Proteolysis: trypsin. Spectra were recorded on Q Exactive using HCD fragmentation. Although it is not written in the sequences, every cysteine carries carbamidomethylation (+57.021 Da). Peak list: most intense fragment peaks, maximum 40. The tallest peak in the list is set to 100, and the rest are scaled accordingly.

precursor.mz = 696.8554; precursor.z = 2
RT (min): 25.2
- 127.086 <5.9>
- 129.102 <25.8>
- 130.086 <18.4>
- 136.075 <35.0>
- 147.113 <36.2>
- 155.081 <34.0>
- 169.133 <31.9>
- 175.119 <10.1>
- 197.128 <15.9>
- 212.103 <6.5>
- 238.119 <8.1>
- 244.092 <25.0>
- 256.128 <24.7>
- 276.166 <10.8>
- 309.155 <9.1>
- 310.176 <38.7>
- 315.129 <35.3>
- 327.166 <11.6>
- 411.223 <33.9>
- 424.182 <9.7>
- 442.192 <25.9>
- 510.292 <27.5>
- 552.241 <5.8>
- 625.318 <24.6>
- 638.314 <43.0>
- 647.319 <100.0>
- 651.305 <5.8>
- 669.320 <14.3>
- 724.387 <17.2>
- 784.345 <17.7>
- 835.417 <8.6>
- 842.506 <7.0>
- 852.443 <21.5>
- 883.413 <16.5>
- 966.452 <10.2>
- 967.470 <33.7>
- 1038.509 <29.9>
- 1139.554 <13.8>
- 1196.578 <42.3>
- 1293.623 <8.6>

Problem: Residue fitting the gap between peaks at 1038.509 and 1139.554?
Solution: The residue mass of threonine (T) is 101.048, which matches the gap of 101.045.

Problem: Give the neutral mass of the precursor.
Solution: 1391.696 Da, calculated as (m/z − 1.00728) × 2.

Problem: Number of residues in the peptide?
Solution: A total of 13 residues.

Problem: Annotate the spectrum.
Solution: {"y1 +K": 147.113, "y2 +Y": 310.176, "y3 +T": 411.223, "y4 +V": 510.292, "y5 +D": 625.318, "y6 +V": 724.387, "y7 +Q": 852.443, "y8 +D": 967.470, "y9 +A": 1038.509, "y10 +T": 1139.554, "y11 +G": 1196.578, "y12 +P": 1293.623, "y12^2": 647.319, "b2 +VP": 197.128, "b7": 669.320, "b9 +VD": 883.413, "y1-H2O": 129.102, "y1-NH3": 130.086, "y7-NH3": 835.417, "y12-H2O^2": 638.314, "b7-H2O": 651.305, "a2": 169.133, "internal PG-CO": 127.086, "internal PG": 155.081, "internal PGT-H2O": 238.119, "internal DQ": 244.092, "internal PGT": 256.128, "internal ADQ": 315.129, "internal PGTA": 327.166, "internal PGTAD": 442.192, "immonium Y": 136.075}

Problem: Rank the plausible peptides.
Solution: VPGTADQVDVTYK
Posterior probability: 99%

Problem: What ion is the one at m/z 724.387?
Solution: m/z 724.387 is identified as y6, representing the last 6 residues (VDVTYK), charge 1+.

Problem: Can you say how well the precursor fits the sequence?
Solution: Referenced to the computed m/z of 696.8539, the error is +2.1 ppm.

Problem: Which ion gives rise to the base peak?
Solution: The annotation at m/z 647.319 is y12^2, which stands for the last 12 residues (PGTADQVDVTYK), charge 2+.